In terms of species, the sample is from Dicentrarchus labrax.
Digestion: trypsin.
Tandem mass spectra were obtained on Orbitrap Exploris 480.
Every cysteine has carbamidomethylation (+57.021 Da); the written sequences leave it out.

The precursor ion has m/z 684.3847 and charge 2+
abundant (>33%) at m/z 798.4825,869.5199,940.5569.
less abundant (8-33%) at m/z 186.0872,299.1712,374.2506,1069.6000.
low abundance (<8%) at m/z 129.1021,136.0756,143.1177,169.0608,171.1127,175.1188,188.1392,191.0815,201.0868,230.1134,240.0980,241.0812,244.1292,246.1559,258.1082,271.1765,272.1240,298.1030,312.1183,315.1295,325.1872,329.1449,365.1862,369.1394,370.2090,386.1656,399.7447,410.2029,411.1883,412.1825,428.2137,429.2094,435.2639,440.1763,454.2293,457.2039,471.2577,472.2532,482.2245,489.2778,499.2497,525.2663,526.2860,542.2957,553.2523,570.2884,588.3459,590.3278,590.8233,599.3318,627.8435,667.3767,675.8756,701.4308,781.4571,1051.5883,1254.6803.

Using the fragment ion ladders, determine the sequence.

Neutral mass 1366.755 Da (precursor m/z 684.3847, 2+).

y series, reading in from the C-terminus, initial value water plus a proton (19.018):
y1 175.1188: +156.1010 = R
y2 246.1559: +71.0371 = A
y3 374.2506: +128.0947 = K
y4 489.2778: +115.0272 = D
y5 588.3459: +99.0681 = V
y6 701.4308: +113.0849 = L/I
y7 798.4825: +97.0517 = P
y8 869.5199: +71.0374 = A
y9 940.5569: +71.0370 = A
y10 1069.6000: +129.0431 = E
y12 1254.6803: +185.0803 = possibly A + N, or G + Q (order not shown)
Intact peptide (MH+) less the final y ion: 113.08 = L/I

Take a proton (1.007) as the start and read the b series from the N-terminus:
b2 171.1127: +170.1054 = possibly A + V, or G + L/I (order not shown)
b3 299.1712: +128.0585 = Q
b4 428.2137: +129.0425 = E
b5 499.2497: +71.0360 = A
b6 570.2884: +71.0387 = A

b 171.1127 plus y 1254.6803 differs from the neutral mass plus two protons by 57.02 = G

The matching sequence is LGQEAAPLVDKAR, which has a calculated mass of 1366.757 Da. These steps cannot tell L from I.

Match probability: 99%
Identified fragments: 175.12 [y1]; 246.16 [y2]; 374.25 [y3]; 489.28 [y4]; 588.35 [y5]; 701.43 [y6]; 798.48 [y7]; 399.74 [y7++]; 869.52 [y8]; 435.26 [y8++]; 940.56 [y9]; 1069.60 [y10]; 599.33 [y11++]; 1254.68 [y12]; 627.84 [y12++]; 171.11 [b2]; 299.17 [b3]; 428.21 [b4]; 499.25 [b5]; 570.29 [b6]; 472.25 [y4-NH3]; 781.46 [y7-NH3]; 1051.59 [y10-H2O]; 590.33 [y11-H2O++]; 590.82 [y11-NH3++]; 410.20 [b4-H2O]; 411.19 [b4-NH3]; 482.22 [b5-NH3]; 143.12 [a2]; 271.18 [a3]; 471.26 [a5]; 542.30 [a6]; 675.88 [p-NH3++]; 186.09 [internal GQ]; 201.09 [internal EA]; 230.11 [internal QE-CO]; 240.10 [internal QE-H2O]; 244.13 [internal DK]; 258.11 [internal QE]; 272.12 [internal EAA]; 315.13 [internal GQE]; 329.14 [internal QEA]; 386.17 [internal GQEA]